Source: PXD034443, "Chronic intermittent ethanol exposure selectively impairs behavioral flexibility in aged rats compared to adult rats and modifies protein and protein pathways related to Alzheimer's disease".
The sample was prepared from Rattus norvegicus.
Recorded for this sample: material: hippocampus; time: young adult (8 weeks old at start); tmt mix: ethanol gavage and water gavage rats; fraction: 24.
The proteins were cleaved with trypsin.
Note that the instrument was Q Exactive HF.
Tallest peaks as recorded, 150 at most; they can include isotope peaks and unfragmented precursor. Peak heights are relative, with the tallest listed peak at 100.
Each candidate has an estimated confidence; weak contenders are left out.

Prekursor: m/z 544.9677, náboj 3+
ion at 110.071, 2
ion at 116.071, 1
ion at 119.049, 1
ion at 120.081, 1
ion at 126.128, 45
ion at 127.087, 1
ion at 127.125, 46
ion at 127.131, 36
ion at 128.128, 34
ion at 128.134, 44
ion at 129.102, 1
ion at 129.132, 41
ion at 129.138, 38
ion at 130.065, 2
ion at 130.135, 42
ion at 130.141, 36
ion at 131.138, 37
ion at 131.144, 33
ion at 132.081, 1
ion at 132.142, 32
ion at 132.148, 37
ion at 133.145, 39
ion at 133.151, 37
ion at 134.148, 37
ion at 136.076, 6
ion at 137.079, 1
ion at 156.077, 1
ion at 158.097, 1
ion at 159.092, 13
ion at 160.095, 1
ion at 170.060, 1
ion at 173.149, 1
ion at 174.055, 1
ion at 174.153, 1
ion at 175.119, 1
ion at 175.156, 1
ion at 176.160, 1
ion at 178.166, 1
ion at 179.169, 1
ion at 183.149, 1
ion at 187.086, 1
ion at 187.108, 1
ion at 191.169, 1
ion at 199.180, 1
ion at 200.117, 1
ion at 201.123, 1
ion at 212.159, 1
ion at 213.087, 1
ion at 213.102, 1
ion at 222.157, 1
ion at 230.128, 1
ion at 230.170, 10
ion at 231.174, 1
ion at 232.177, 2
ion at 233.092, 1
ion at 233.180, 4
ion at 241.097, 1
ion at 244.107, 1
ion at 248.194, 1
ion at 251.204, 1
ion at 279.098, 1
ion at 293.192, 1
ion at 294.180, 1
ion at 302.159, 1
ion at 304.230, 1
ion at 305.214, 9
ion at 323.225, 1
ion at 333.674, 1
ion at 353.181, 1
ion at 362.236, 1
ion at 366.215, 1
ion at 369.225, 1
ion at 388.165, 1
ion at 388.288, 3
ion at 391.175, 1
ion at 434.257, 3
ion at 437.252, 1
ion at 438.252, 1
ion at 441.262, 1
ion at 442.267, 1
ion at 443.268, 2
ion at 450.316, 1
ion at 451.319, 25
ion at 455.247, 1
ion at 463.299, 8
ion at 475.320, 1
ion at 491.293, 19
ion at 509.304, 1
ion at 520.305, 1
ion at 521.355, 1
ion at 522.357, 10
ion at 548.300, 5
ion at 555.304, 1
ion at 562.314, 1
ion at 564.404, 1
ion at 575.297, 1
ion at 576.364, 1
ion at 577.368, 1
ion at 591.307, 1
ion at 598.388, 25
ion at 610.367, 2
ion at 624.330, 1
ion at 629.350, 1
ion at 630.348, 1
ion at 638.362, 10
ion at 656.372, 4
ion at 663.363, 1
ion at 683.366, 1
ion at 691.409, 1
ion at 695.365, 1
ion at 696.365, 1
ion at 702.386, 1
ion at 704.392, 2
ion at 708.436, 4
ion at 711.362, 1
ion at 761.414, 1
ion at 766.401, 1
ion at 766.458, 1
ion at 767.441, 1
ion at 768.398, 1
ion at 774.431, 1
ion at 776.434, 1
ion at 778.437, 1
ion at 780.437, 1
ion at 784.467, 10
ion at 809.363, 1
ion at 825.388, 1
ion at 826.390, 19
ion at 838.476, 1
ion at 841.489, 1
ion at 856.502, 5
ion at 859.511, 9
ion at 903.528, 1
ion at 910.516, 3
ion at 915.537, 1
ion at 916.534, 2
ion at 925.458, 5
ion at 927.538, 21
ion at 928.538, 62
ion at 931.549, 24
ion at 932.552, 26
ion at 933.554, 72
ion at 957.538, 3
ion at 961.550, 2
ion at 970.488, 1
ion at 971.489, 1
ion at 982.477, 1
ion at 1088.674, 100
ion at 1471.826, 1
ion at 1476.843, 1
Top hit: (+304.21)-ENYDVWAK(+304.21)
Conf.: confident, 99%
Mods: a TMTpro tag on the N-terminus and a TMTpro tag on K8
Theoretical neutral mass: 1631.8805 Da
Protein match: Rho GTPase activating protein 25 (Arhgap25, A0A8I6A5M6)
Organism: Rattus norvegicus
Explained peaks: 126.128 reporter, 127.125 reporter, 127.131 reporter, 128.128 reporter, 128.134 reporter, 129.132 reporter, 129.138 reporter, 130.135 reporter, 130.141 reporter, 131.138 reporter, 131.144 reporter, 132.142 reporter, 132.148 reporter, 133.145 reporter, 133.151 reporter, 134.148 reporter, 136.076 immonium Y, 137.079 immonium Y isotope, 159.092 immonium W, 160.095 immonium W isotope, 305.214 whole tag, 434.257 b1+, 451.319 y1+, 520.305 a2+, 522.357 y2+, 548.300 b2+, 683.366 a3+, 691.409 y3-NH3+, 708.436 y3+, 711.362 b3+, 809.363 b4-NH3+, 826.390 b4+, 925.458 b5+